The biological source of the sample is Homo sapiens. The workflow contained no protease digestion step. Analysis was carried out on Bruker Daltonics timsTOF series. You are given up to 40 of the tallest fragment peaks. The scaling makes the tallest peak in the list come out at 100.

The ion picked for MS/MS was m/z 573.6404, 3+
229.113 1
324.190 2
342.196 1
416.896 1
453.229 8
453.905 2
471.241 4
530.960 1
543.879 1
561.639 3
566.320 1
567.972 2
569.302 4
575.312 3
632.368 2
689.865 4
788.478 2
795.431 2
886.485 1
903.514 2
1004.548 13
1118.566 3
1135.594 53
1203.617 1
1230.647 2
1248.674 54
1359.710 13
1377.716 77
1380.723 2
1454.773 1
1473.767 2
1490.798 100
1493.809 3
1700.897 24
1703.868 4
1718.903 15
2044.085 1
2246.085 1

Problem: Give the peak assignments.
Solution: 632.368 y6 | 788.478 y7 +R | 903.514 y8 +D | 1004.548 y9 +T | 1135.594 y10 +M | 1248.674 y11 +I | 1377.716 y12 +E | 1490.798 y13 +I | 795.431 y14²⁺ +V | 229.113 b2 +EV | 342.196 b3 +I | 471.241 b4 +E | 886.485 y8-NH3 | 1118.566 y10-NH3 | 1230.647 y11-H2O | 1359.710 y12-H2O | 1473.767 y13-NH3 | 324.190 b3-H2O | 453.229 b4-H2O | 566.320 b5-H2O | 567.972 parent-NH3³⁺ | 1718.903 parent

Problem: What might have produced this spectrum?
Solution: EVIEIMTDRGSGKKR [almost certain]

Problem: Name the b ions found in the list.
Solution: b2, b3 and b4.